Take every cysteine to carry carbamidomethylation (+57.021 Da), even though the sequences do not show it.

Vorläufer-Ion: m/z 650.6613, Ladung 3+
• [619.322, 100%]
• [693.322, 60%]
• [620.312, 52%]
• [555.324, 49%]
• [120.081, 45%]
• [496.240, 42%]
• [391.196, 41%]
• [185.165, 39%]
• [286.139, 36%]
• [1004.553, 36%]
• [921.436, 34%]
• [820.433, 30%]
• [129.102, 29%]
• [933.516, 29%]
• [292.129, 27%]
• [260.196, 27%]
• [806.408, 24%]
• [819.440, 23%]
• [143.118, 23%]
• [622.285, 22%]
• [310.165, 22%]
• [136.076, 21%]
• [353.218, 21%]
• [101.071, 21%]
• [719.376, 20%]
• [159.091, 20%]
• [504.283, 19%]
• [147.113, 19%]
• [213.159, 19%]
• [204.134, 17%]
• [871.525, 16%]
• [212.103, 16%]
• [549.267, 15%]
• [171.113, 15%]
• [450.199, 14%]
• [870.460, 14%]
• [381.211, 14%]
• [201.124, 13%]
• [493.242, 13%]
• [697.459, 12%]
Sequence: VIGIDLGTTNSCVAVMDGK
Match probability: 90%
Modified residues: only the fixed ones | Chemical formula: C81H140N22O29S2 | Calculated monoisotopic mass: 1948.9598 Da | Precursor error: +1.2 ppm | Matched intensity: 20% | Bonds covered: 7 of 18 | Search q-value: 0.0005
Assigned peaks: 147.11: y1 | 204.13: y2 | 450.20: y4 | 549.27: y5 | 620.31: y6 | 719.38: y7 | 213.16: b2 | 129.10: y1-H2O | 185.17: a2
Looks chimeric with: NNIHIIDLAQTVPM[Oxidation]LSR (3+, m/z 651.02): 619.32: y5 | 819.44: y7 | 820.43: b7 | 933.52: b8 | 1004.55: b9

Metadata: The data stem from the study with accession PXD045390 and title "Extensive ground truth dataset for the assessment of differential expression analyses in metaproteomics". The digesting enzyme was trypsin. Spectra were acquired by HCD fragmentation; the instrument was Orbitrap Exploris 480.